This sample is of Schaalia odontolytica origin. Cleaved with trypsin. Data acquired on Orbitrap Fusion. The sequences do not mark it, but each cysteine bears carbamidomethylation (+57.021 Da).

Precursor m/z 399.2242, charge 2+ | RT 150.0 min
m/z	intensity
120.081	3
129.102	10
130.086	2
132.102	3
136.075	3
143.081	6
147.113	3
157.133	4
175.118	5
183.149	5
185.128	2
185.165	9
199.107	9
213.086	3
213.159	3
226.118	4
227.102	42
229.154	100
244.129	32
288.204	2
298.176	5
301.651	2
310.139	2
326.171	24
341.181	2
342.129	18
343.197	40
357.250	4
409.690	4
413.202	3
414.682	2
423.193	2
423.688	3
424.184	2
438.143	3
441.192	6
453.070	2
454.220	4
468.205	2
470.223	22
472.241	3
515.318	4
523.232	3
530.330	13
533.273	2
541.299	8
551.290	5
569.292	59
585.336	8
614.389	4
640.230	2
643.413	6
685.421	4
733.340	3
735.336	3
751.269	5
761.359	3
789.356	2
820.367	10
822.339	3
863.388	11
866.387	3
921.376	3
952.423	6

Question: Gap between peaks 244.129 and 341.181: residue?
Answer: Gap of 97.052 observed, consistent with residue mass 97.053 for proline (P).

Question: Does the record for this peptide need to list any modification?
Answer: None to report.

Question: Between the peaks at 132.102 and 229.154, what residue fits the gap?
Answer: The gap comes to 97.052. The residue that fits is proline (P), residue mass 97.053.

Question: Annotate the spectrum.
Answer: {"y(1)": 132.102, "int. DP": 213.086, "b(2)-18": 226.118, "b(2)-17": 227.102, "y(2)": 229.154, "b(2)": 244.129, "int. PEV": 326.171, "b(3)": 341.181, "int. DPE": 342.129, "b(4)": 470.223, "a(5)": 541.299, "b(5)": 569.292}

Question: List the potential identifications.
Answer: KDPEVPL - 0.95